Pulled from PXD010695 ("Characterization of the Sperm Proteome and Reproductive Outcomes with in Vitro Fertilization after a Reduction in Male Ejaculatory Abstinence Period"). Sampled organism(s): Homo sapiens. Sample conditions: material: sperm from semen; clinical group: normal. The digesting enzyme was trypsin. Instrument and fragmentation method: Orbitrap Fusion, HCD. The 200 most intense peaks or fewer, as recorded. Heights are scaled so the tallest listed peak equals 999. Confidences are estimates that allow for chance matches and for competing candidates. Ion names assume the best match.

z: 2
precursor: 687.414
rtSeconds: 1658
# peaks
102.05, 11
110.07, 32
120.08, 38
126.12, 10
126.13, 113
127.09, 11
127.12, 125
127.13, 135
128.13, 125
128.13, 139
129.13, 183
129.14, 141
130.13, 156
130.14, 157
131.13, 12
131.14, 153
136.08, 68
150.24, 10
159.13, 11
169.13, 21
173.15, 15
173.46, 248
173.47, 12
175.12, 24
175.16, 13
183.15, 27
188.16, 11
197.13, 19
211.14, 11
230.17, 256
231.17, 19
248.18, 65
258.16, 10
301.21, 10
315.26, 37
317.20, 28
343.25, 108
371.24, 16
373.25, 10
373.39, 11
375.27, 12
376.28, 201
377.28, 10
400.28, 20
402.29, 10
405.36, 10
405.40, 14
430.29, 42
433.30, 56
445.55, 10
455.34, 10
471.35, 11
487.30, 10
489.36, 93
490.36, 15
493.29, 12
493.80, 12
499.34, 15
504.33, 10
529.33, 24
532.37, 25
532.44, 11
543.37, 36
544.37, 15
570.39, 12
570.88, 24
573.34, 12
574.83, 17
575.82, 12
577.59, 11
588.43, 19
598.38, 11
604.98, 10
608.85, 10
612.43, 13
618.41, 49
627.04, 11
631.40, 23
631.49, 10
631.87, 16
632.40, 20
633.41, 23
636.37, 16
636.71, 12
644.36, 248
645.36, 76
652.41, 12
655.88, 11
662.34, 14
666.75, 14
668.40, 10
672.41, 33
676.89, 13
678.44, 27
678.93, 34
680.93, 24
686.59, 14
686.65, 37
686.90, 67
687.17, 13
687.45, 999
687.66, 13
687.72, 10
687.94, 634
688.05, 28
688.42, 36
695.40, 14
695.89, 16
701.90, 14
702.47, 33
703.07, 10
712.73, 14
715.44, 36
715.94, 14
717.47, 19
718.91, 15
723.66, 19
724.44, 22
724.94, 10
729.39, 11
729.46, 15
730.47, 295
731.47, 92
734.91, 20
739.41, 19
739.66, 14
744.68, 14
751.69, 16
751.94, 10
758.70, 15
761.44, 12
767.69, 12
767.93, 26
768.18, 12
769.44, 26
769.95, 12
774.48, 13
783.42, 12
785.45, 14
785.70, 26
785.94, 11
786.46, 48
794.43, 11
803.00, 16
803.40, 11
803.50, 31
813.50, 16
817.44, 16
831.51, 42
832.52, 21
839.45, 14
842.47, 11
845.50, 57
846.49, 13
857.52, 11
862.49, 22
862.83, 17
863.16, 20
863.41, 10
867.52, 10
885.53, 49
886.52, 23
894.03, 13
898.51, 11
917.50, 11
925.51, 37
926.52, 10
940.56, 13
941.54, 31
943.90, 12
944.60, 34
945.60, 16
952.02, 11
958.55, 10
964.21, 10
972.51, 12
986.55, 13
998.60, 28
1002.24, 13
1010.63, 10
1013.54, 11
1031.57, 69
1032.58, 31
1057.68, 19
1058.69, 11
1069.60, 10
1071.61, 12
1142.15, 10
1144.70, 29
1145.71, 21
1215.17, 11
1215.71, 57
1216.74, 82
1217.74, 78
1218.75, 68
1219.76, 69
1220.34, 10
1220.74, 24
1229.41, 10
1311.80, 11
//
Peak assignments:
y1: 376.28
y2: 433.30
y3: 532.37
y4: 633.41
y5: 730.47
y6: 845.50
y7: 1031.57
b1: 343.25
b2: 529.33
b3: 644.36
b5: 842.47
b6: 941.54
a1: 315.26
whole tag: 230.17
tag reporter: 126.12
tag reporter: 126.13
tag reporter: 127.12
tag reporter: 127.13
tag reporter: 128.13
tag reporter: 128.13
tag reporter: 129.13
tag reporter: 129.14
tag reporter: 130.13
tag reporter: 130.14
tag reporter: 131.13
tag reporter: 131.14
whole tag isotope: 231.17
y1 isotope: 377.28
b3 isotope: 645.36
y5 isotope: 731.47
y6 isotope: 846.49
y7 isotope: 1032.58
Call: (+229.16)-LWDPTVGK(+229.16) (almost certain, 99%)
Chemical formula: C59[13C]8H106N12[15N]2O16
Calculated mass: 1372.8120 Da
Bonds covered: 7 of 7
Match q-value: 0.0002
Protein match: Peroxisomal targeting signal 2 receptor (PEX7, O00628)
Taxon: Homo sapiens